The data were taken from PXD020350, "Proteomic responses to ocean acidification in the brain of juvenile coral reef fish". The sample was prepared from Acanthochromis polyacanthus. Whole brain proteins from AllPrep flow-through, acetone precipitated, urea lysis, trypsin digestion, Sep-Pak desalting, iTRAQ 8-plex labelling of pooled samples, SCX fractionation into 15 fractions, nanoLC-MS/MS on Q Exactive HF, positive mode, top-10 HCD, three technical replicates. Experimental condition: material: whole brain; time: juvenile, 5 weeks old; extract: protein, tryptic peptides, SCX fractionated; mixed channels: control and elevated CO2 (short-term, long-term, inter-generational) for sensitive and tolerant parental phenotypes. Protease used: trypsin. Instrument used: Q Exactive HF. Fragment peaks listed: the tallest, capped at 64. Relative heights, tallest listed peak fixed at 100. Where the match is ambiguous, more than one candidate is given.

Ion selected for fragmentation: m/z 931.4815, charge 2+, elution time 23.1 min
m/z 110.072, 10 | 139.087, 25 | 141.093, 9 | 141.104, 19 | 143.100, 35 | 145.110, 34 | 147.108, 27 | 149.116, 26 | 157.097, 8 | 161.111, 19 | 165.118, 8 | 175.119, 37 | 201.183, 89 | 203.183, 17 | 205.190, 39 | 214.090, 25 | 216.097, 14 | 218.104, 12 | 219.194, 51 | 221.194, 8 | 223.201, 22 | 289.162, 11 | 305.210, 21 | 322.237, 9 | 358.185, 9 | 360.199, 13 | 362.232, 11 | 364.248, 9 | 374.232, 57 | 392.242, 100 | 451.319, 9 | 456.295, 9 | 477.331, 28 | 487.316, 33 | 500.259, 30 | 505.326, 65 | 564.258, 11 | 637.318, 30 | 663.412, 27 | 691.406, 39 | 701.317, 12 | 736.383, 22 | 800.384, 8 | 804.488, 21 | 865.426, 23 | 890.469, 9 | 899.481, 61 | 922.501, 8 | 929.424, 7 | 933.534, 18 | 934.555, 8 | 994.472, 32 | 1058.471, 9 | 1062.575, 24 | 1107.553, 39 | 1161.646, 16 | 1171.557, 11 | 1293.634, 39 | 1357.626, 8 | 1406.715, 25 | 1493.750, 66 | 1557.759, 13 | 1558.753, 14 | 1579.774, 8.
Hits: {"[iTRAQ8plex]-SLWLEEVHGM[Oxidation]ANR": "very high"}
PTMs: an iTRAQ 8-plex tag on the N-terminus and oxidation on M10 | Chemical formula: C74[13C]7H128N23[15N]O24S | Calculated monoisotopic mass: 1860.9459 Da | Share of listed intensity explained: 54% | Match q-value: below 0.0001 | Protein match: Aspartate aminotransferase (A0A3Q1GDW7) | Position in protein: 336-348 | Organism: Acanthochromis polyacanthus | Neutral mass: 1860.948 Da | Order not fixed by the main ion series: G9-M10
Fragment ions: y1 = 175.12, y2 = 289.16, y3 = 360.20, y5 = 564.26, y6 = 701.32, y7 = 800.38, y8 = 929.42, y9 = 1058.47, y10 = 1171.56, y11 = 1357.63, b1 = 392.24, b2 = 505.33, b3 = 691.41, b4 = 804.49, b5 = 933.53, b6 = 1062.58, b7 = 1161.65, y5-CH4SO = 500.26, y6-CH4SO = 637.32, y7-CH4SO = 736.38, y8-CH4SO = 865.43, y9-CH4SO = 994.47, y10-CH4SO = 1107.55, y11-CH4SO = 1293.63, y12-CH4SO = 1406.72, b2-H2O = 487.32, a1 = 364.25, a2 = 477.33, a3 = 663.41, prec-CH4SO 2+ = 899.48, imm H = 110.07, intact tag = 305.21